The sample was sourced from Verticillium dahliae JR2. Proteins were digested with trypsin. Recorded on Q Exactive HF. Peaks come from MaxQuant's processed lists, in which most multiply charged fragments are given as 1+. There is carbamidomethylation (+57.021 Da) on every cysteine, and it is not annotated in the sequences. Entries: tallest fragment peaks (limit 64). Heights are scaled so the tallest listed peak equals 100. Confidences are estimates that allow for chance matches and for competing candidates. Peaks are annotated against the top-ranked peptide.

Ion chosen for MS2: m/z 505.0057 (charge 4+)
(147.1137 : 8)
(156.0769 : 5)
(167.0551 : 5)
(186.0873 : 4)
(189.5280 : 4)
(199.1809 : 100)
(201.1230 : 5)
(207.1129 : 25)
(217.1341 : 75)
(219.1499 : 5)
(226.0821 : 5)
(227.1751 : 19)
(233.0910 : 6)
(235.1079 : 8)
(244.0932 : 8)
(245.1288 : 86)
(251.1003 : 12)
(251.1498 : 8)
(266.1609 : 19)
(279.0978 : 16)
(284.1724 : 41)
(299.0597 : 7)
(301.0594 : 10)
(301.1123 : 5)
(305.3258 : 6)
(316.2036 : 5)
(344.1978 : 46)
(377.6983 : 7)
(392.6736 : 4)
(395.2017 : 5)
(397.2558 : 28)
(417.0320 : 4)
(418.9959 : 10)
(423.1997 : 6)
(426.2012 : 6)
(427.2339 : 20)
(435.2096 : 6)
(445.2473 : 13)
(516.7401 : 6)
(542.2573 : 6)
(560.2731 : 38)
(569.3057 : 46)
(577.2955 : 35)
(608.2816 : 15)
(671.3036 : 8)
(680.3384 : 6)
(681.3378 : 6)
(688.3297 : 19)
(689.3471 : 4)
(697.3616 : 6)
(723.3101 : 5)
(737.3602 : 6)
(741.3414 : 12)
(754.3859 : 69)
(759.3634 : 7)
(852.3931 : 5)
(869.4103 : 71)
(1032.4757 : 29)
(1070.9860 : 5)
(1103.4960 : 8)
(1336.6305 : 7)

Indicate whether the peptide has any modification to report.
No, there is none to report.

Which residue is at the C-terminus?
Lysine, written K.

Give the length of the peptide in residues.
The peptide is 18 residues long.

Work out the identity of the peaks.
147.11 is y1 +K | 284.17 is y2 +H | 397.26 is y3 +I | 569.31 is y5 +GD | 697.36 is y6 +Q | 754.39 is y7 +G | 377.70 is y7++ | 869.41 is y8 +D | 435.21 is y8++ | 1032.48 is y9 +Y | 516.74 is y9++ | 227.18 is b2 +LI | 266.16 is y2-H2O | 680.34 is y6-NH3 | 737.36 is y7-NH3 | 852.39 is y8-NH3 | 426.20 is y8-H2O++ | 199.18 is a2 | 186.09 is internal-GQ | 201.12 is internal-VT | 207.11 is internal-AY-CO | 217.13 is internal-PF-CO | 235.11 is internal-AY | 244.09 is internal-DQ | 245.13 is internal-PF | 251.15 is internal-IH | 279.10 is internal-YD | 301.11 is internal-DGQ | 344.20 is internal-PFV | 423.20 is internal-GDIH | 445.25 is internal-PFVT | 560.27 is internal-PFVTD | 688.33 is internal-PFVTDQ

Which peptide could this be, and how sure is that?
#1 LIPFVTDQAYDGQGDIHK [near certain, 99%]

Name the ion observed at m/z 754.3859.
The peak at m/z 754.3859 is the ion y7, which here means the last 7 residues (GQGDIHK), charge 1+.